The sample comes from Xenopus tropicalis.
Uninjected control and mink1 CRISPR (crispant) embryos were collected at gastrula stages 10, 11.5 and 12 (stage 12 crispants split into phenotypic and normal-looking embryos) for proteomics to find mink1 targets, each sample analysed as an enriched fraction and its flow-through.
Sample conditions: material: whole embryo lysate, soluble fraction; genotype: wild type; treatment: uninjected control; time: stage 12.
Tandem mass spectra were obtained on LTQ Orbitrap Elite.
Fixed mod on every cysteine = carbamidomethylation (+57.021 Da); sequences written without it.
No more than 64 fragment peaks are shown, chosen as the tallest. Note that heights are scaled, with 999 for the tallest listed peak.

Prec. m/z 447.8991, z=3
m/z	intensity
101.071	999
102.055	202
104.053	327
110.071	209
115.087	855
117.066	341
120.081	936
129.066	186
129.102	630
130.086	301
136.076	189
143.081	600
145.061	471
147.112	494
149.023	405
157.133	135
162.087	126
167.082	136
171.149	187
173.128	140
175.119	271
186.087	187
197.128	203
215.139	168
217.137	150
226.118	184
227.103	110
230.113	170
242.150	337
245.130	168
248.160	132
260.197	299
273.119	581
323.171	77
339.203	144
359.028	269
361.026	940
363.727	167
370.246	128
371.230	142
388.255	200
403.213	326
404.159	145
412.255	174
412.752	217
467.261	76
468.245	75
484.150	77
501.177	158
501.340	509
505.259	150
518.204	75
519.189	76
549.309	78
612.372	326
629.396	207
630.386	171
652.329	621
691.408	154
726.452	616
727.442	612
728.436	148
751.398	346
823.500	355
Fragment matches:
y1 +K: 147.112
y2 +L: 260.197
y3 +Q: 388.255
y4 +I: 501.340
y5 +Q: 629.396
y6 +P: 726.452
y6++: 363.727
y7 +P: 823.500
y7++: 412.255
b2 +SG: 145.061
b3 +Q: 273.119
b4 +M: 404.159
b5 +N(deam): 519.189
y1-H2O: 129.102
y1-NH3: 130.086
y3-H2O: 370.246
y3-NH3: 371.230
y5-NH3: 612.372
b5-H2O: 501.177
a2: 117.066
internal-PPQ: 323.171
internal-PQI: 339.203
internal-PQIQ: 467.261
imm. Q: 101.071
imm. M: 104.053
Match: SGQMN(deam)PPQIQLK
How sure: near certain
Modified residues: deamidation on N5
Calculated monoisotopic mass: 1340.6758 Da
Intensity explained: 43%
Backbone bonds with an ion: 10 of 11
Neutral mass: 1340.675 Da
Residues whose order the peaks leave open: S1-G2